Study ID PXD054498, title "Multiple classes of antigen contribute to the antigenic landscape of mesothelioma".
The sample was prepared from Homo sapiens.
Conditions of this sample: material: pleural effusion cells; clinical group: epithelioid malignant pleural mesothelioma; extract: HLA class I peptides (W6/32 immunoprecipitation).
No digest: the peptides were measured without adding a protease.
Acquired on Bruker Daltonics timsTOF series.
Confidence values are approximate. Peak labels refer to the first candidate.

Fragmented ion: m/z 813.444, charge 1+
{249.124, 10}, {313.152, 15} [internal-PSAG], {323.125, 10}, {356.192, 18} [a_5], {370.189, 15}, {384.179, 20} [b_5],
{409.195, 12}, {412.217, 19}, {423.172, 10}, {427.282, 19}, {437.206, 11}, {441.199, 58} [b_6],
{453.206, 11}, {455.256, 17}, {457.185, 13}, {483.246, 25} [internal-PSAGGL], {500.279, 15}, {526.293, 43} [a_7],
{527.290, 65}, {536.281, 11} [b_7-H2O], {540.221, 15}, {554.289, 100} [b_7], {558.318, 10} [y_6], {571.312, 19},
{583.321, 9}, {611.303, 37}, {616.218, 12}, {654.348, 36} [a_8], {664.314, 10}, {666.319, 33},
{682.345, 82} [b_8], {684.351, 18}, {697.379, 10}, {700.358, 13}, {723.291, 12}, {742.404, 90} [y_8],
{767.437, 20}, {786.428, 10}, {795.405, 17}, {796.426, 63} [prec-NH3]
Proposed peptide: APSAGGLQL - probable, 95%
Modified residues: none | Molecular formula: C35H60N10O12 | Theoretical neutral mass: 812.4392 Da | Source protein: Zinc finger protein GLI2 (GLI2, P10070) | Protein positions: 711-719